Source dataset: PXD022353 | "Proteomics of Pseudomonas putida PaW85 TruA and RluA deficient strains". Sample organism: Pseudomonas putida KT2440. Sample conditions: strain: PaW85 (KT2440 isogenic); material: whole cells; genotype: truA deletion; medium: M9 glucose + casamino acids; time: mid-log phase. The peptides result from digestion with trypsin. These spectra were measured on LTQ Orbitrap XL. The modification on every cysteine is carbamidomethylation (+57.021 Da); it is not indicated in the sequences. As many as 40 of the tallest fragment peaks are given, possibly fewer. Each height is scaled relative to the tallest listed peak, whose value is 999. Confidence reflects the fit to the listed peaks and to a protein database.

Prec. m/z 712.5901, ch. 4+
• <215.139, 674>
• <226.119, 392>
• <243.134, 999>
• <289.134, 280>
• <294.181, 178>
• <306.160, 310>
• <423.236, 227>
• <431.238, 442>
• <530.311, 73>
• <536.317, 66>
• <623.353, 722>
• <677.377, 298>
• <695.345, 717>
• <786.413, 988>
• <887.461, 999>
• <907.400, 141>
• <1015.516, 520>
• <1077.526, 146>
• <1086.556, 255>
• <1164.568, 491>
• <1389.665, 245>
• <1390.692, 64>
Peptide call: WFNDEKGYGFITPQSGDDLFVHFK
ID confidence: 90%
Mods: none | Chemical formula: C135H183N31O38 | Theoretical neutral mass: 2846.3340 Da | Share of listed intensity explained: 54% | Cleavages seen: 7 of 23 | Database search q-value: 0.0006 | Source protein: Cold shock protein CapB (capB, Q88NV5) | Location: 11-34 | Measured neutral mass: 2846.331 Da | Order taken from the database: W1-T12, P13-Q14, G16-L19, F23-K24
Ions assigned: 294.181 = y2, 431.238 = y3, 530.311 = y4, 677.377 = y5, 1077.526 = y9, 1164.568 = y10, 1389.665 = y12, 695.345 = y12++, 887.461 = y7-H2O, 306.160 = a2, 215.139 = internal IT, 226.119 = internal PQ